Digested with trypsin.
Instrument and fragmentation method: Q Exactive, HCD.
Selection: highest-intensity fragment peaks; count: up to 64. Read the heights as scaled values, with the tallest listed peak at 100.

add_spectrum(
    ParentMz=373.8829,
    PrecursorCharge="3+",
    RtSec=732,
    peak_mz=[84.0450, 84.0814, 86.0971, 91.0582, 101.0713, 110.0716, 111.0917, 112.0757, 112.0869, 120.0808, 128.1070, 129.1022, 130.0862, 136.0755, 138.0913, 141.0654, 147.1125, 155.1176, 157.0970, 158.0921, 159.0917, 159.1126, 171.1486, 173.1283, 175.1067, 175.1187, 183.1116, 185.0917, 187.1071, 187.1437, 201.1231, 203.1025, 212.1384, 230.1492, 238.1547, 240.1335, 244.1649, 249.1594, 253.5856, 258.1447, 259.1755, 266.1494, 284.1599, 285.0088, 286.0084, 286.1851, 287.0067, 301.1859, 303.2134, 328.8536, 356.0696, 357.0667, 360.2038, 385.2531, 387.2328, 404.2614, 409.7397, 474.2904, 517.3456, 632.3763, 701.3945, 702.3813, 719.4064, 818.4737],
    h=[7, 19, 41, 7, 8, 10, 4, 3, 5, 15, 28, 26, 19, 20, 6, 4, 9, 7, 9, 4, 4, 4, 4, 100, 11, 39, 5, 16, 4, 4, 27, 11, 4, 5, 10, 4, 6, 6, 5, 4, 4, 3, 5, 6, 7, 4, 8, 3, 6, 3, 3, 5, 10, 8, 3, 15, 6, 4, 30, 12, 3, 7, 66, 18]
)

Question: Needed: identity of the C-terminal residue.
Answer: Arginine [R].

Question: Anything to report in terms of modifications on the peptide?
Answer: The answer is no.

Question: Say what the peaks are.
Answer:
| m/z | ion |
|---|---|
| 175.1187 | y1 |
| 303.2134 | y2 |
| 404.2614 | y3 |
| 517.3456 | y4 |
| 259.1755 | y4(2+) |
| 632.3763 | y5 |
| 719.4064 | y6 |
| 360.2038 | y6(2+) |
| 818.4737 | y7 |
| 409.7397 | y7(2+) |
| 201.1231 | b2 |
| 158.0921 | y1-NH3 |
| 286.1851 | y2-NH3 |
| 387.2328 | y3-NH3 |
| 701.3945 | y6-H2O |
| 702.3813 | y6-NH3 |
| 183.1116 | b2-H2O |
| 284.1599 | b3-H2O |
| 173.1283 | a2 |
| 159.1126 | VS-CO internal |
| 175.1067 | TT-CO internal |
| 185.0917 | TT-H2O internal |
| 187.1071 | VS internal |
| 203.1025 | TT internal |
| 212.1384 | TK-H2O internal |
| 230.1492 | TK internal |
| 84.0814 | imm. K-NH3 |
| 86.0971 | imm. L/I |
| 112.0869 | imm. R-NH3 |

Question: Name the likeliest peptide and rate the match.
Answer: VTTVSDLTKR
Match confidence: 0.99

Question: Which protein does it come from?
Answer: Signal-regulatory protein gamma (SIRPG, Q9P1W8), residues 88 to 97; number of other genes with the same peptide: 2.